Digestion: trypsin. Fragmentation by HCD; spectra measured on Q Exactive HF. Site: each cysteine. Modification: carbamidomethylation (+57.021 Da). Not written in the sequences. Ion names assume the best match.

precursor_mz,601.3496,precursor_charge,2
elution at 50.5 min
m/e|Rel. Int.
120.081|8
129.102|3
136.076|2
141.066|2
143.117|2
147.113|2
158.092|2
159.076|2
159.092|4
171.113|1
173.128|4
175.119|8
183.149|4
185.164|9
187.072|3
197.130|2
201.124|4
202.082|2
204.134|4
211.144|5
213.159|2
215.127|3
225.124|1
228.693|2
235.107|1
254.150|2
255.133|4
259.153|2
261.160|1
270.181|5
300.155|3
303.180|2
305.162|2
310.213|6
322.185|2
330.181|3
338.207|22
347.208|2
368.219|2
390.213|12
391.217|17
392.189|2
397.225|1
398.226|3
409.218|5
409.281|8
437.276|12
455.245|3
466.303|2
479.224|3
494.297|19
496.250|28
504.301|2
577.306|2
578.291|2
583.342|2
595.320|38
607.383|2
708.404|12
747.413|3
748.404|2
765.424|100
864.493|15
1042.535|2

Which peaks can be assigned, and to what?
765.424,y7
595.320,y5
496.250,y4
338.207,b3
494.297,b5
864.493,y8
708.404,y6
437.276,b4
185.164,LV-CO internal
175.119,y1
409.281,a4
120.081,F immonium
310.213,a3
270.181,LVG internal
409.218,y3
479.224,y4-NH3
747.413,y7-H2O
748.404,y7-NH3
305.162,y2-NH3
322.185,y2
466.303,a5
392.189,y3-NH3
213.159,LV internal
197.130,a2
143.117,GL-CO internal
577.306,y5-H2O
158.092,y1-NH3
578.291,y5-NH3
607.383,b6
235.107,SF internal
225.124,b2
171.113,GL internal

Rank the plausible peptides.
(-17.03)-QLLVGLVSSFR (prob. 99%)